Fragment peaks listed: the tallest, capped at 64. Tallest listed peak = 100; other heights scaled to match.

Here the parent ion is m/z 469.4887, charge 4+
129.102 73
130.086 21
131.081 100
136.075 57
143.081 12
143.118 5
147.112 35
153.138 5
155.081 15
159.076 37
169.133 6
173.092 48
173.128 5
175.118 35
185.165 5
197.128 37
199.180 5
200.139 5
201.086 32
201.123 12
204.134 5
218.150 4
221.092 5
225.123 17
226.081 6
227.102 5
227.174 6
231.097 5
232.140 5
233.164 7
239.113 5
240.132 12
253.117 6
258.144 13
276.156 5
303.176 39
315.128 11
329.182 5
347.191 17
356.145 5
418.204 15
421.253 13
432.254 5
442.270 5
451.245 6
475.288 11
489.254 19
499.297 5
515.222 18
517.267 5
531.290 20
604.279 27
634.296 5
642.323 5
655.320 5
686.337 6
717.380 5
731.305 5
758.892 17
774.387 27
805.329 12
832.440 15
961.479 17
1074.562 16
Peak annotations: y1 +K at 147.112, y2 +E at 276.156, y3 +A at 347.191, y4 +K at 475.288, y7 +DEL at 832.440, y8 +E at 961.479, y9 +I at 1074.562, y13^2 at 758.892, b2 +SA at 159.076, y1-H2O at 129.102, y1-NH3 at 130.086, y2-H2O at 258.144, y3-H2O at 329.182, a2 at 131.081, internal AEN at 315.128
First choice: SAAENAEKIEDELKAEK
P(correct): 99%
Mods: none
Elemental formula: C78H131N21O32
Backbone bonds with an ion: 9 of 16
Measured neutral mass: 1873.926 Da
Order not shown by the fragments: S1-A2, A3-E4, N5-K8, D11-L13

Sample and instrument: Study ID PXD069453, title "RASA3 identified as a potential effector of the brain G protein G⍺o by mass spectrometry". Biological source: Mus musculus. Experimental condition: material: whole brain lysate immunoprecipitate; treatment: anti-Gαo IP, GTPγS; dose: 100 µM nucleotide; extract: gel plug in-gel tryptic digest. Proteins were subjected to digestion with trypsin. Mass spectrometer Q Exactive Plus, fragmentation HCD.